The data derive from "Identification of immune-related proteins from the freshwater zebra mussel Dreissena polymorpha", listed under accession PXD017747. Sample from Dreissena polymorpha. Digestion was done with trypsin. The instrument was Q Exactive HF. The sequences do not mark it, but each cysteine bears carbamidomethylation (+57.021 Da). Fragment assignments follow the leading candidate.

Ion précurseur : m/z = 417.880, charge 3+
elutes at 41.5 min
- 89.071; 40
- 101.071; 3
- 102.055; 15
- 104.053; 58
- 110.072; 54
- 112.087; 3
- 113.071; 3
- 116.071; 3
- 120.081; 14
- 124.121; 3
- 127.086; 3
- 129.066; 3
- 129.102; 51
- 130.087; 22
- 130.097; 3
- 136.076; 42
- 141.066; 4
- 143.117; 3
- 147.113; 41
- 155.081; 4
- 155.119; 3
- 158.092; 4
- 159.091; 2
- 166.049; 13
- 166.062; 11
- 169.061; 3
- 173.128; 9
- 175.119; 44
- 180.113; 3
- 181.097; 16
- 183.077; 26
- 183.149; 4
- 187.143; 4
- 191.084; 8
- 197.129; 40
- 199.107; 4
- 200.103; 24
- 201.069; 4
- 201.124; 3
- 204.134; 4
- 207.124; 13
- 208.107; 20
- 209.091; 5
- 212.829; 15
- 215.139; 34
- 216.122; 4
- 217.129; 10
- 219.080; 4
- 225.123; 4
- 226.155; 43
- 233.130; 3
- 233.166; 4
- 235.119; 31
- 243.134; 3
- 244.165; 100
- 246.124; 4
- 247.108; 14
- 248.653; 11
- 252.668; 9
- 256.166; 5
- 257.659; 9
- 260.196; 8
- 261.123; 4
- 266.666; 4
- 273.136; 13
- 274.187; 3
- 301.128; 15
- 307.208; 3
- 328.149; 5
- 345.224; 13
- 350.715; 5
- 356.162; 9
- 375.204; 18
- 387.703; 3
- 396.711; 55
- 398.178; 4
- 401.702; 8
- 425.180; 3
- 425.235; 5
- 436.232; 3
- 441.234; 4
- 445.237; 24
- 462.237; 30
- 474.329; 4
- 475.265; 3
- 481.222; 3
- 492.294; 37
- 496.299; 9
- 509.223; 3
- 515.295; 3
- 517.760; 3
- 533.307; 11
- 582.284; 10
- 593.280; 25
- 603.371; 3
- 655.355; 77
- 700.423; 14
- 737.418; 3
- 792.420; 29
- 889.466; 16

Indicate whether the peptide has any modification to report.
No, none to report.

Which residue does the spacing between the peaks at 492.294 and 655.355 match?
The two peaks differ by 163.061; this matches tyrosine (Y), residue mass 163.063.

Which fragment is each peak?
y1 (175.119); y2 (274.187); y3 (345.224); y4 (492.294); y5 (655.355); y6 (792.420); y6^2 (396.711); y7 (889.466); y7^2 (445.237); b2 (200.103); y1-NH3 (158.092); y4-NH3 (475.265); y9-NH3^2 (582.284); b2-NH3 (183.077); Imm-Q (101.071); Imm-H (110.072); Imm-R-NH3 (112.087); Imm-F (120.081); Imm-Y (136.076)

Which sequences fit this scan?
1. AQYPHYFAVR	confident, 99%